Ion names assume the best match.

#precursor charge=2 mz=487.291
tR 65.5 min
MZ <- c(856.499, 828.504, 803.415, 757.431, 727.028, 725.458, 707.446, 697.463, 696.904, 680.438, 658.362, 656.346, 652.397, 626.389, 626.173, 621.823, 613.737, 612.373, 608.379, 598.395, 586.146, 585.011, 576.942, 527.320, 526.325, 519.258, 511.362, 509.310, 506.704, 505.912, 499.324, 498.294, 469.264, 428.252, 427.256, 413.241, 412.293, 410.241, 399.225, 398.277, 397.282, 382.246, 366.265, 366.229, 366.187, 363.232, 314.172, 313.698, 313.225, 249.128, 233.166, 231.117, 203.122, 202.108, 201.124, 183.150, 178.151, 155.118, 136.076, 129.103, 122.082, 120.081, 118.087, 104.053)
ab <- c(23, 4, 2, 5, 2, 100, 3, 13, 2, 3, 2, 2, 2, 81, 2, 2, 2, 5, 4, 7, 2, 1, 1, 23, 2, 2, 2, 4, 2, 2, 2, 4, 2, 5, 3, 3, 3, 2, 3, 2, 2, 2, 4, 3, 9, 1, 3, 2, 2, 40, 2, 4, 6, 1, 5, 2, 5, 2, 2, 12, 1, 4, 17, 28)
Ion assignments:
b7	725.46
b6	626.39
y2	249.13
imm M	104.05
b8	856.50
b5	527.32
y1	118.09
a7	697.46
a6	598.40
b4	428.25
y2-H2O	231.12
b6-H2O	608.38
a8	828.50
b5-H2O	509.31
internal AIDV	399.23
b7-H2O	707.45
internal IDVV	427.26
internal DVVV	413.24
internal DVV	314.17
b4-H2O	410.24
b3	313.23
a5	499.32
b6++	313.70
b7++	363.23
Leading candidate: KAIDVVVMV
Match probability: 99%
Alternative assignments: -
Elemental formula: C44H80N10O12S
Explained intensity: 77%
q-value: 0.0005
Taxon: Homo sapiens

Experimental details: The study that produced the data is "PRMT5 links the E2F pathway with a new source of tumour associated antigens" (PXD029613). The sample under study is from Homo sapiens. Conditions of this sample: strain: HCT116; material: colon cancer cells. Prep note: protease digestion skipped. Acquisition was done on Orbitrap Fusion Lumos.